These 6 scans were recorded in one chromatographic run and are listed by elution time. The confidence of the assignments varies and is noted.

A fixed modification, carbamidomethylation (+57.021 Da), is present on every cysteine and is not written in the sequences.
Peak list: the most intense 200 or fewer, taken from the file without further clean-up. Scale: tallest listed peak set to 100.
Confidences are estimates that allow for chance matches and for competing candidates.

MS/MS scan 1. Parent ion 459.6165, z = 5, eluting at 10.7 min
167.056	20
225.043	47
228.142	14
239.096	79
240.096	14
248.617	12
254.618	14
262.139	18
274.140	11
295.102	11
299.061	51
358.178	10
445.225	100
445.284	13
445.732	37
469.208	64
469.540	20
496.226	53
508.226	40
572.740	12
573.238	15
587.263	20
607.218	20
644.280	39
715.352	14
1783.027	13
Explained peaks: none
Putative IDs: not identified

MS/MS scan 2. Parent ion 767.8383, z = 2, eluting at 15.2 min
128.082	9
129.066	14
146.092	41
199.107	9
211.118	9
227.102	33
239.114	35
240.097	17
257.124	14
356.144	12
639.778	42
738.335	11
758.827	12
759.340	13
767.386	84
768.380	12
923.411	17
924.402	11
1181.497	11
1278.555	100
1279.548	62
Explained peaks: none
Putative IDs: unassigned

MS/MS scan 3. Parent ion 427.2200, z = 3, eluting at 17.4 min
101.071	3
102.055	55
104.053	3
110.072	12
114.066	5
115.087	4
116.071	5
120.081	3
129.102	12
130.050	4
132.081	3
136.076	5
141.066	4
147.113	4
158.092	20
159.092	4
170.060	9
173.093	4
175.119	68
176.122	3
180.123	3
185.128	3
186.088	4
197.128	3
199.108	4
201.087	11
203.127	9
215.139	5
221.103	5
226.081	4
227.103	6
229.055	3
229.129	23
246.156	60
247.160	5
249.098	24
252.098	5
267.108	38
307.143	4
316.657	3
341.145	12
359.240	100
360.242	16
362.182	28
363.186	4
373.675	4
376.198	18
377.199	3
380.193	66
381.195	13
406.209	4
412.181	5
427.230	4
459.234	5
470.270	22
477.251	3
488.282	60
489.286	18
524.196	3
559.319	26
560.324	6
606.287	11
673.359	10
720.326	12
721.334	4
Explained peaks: none
Putative IDs: unassigned

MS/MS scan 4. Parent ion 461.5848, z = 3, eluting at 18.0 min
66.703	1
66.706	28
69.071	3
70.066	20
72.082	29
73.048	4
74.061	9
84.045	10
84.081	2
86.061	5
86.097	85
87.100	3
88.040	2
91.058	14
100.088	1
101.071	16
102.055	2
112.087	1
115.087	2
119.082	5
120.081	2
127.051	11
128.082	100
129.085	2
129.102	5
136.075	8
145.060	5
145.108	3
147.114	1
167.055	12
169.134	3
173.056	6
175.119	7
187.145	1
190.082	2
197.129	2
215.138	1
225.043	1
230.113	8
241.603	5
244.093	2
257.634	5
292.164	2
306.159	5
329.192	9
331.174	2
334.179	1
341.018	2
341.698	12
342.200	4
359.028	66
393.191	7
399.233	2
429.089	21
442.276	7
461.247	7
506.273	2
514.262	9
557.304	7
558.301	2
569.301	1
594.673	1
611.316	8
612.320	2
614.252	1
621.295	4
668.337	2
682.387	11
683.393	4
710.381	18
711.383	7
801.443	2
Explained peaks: none
Putative IDs: no confident match

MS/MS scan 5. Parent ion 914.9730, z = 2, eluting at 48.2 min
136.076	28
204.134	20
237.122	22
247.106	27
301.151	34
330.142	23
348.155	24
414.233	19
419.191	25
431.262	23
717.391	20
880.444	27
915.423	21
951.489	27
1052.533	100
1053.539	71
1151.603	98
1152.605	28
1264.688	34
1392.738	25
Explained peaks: none
Putative IDs: no peptide assigned

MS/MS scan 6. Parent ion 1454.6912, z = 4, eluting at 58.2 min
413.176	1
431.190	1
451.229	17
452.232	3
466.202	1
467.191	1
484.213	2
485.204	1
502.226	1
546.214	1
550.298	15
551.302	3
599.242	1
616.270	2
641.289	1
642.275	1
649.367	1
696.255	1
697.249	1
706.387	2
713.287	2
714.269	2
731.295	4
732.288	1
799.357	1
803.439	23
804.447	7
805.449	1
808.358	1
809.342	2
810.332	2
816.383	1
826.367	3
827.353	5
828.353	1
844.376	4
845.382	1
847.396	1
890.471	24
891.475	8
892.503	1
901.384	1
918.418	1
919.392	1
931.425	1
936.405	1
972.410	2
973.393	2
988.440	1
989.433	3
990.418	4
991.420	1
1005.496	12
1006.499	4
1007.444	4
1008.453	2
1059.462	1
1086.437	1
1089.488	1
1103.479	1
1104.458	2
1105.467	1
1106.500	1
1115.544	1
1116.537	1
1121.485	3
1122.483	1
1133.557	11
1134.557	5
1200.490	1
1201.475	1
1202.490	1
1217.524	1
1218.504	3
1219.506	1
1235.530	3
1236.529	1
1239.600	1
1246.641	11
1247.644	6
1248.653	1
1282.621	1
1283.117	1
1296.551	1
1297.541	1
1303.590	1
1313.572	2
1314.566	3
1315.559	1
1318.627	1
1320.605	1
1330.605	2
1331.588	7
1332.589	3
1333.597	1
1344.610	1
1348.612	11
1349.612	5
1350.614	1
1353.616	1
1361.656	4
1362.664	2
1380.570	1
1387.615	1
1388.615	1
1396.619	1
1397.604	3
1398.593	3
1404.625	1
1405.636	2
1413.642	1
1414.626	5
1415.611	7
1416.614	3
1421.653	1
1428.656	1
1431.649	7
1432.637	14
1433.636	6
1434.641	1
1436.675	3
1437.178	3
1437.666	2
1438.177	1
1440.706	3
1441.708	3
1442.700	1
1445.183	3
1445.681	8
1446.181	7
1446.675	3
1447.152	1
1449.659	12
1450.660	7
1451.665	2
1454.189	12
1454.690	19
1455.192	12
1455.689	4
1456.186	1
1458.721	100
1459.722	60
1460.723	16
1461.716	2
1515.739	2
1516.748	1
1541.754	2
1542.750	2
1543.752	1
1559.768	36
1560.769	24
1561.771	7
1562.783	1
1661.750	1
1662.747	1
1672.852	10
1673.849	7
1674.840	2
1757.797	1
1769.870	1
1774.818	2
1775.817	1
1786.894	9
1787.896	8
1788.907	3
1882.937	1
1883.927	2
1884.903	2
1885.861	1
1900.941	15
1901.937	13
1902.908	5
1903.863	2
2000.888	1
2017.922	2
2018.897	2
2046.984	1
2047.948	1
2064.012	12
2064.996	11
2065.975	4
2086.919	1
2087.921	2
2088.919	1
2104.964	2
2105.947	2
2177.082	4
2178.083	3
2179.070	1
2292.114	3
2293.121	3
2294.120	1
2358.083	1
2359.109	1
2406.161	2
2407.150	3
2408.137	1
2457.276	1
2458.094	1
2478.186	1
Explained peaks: none
Putative IDs: not identified
Several fragments fit a peptide of similar m/z: ANSASANDLYNNLTPDLQDSPGVVFER (2+), giving b(5) 431.19, y(3) 451.23, b(6) 502.23, y(4) 550.30, b(7) 616.27, y(5) 649.37, y(6) 706.39, b(8) 731.30, y(7) 803.44, b(9) 844.38, y(8) 890.47, y(9) 1005.50, b(10) 1007.44, b(11) 1121.49, y(10) 1133.56, b(12) 1235.53, y(11) 1246.64, b(13) 1348.61, b(14) 1449.66, y(13) 1458.72, y(14) 1559.77, b(16) 1661.75, y(15) 1672.85, b(17) 1774.82, y(16) 1786.89, y(17) 1900.94, b(19) 2017.92, y(18) 2064.01, y(19) 2177.08, y(20) 2292.11, b(23) 2358.08, y(21) 2406.16

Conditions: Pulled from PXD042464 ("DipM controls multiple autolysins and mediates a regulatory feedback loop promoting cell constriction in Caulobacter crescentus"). Derived from Caulobacter vibrioides. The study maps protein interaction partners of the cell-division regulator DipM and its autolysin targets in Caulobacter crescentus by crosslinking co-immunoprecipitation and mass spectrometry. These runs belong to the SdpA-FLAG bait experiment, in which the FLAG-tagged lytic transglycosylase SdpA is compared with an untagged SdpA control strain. Sample conditions: strain: NA1000 derivative; material: cells; extract: anti-FLAG co-immunoprecipitation after formaldehyde crosslinking. Proteolysis: trypsin. The mass spectrometer used was Q Exactive Plus, with HCD as the fragmentation method.